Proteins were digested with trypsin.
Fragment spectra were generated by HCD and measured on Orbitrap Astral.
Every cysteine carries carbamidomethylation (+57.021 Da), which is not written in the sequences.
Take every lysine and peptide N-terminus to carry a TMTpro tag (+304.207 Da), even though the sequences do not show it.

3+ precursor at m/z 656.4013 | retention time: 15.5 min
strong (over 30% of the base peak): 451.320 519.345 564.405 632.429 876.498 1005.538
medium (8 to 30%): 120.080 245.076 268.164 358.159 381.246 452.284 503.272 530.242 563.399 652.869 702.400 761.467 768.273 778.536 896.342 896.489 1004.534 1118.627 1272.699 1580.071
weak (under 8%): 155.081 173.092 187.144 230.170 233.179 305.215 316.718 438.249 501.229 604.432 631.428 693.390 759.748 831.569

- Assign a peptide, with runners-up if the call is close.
  TLIEDEIATILK (99%)

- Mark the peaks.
  155.081 AT-H2O internal | 173.092 AT internal | 245.076 ED internal | 305.215 cleaved tag | 358.159 IED internal | 451.320 y1+ | 519.345 b2+ | 564.405 y2+ | 604.432 a3+ | 632.429 b3+ | 761.467 b4+ | 778.536 y4+ | 831.569 y5-H2O+ | 876.498 b5+ | 1005.538 b6+ | 1118.627 b7+ | 1272.699 b9-H2O+

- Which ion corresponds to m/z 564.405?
  m/z 564.405 is due to y2+, that is, the last 2 residues (LK), charge 1+.